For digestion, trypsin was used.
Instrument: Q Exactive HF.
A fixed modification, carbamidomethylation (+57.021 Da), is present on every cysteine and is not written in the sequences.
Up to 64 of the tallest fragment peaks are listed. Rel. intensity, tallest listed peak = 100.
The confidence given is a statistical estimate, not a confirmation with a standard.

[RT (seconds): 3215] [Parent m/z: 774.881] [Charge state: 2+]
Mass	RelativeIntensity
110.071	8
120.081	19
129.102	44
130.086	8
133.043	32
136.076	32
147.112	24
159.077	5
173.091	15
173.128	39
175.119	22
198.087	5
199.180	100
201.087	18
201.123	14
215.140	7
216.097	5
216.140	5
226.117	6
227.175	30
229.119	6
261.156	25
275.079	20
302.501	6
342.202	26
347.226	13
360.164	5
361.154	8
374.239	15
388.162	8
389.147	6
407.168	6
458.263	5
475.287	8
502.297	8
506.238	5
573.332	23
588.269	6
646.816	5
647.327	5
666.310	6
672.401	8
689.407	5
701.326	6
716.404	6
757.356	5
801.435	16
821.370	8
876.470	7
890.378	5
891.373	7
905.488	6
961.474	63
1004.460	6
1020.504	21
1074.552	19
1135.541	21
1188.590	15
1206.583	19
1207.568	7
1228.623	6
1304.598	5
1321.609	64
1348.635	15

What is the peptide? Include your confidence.
SICNICEVAQINK (prob. 99%)

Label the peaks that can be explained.
y1 147.112, y2 261.156, y3 374.239, y4 502.297, y5 573.332, y6 672.401, y7 801.435, y8 961.474, y9 1074.552, y10 1188.590, y11 1348.635, b2 201.123, b3 361.154, y1-H2O 129.102, y1-NH3 130.086, y11-NH3^2 666.310, a2 173.128, internal ICN 388.162, internal CEV 389.147, immonium C(cam) 133.043
Likely interfering peptide: IIDADDESTIQSLK (2+, m/z 774.39): b2 227.175, b3 342.202, y3 347.226, y4 475.287, y8 905.488, y10 1135.541, y11 1206.583, y12 1321.609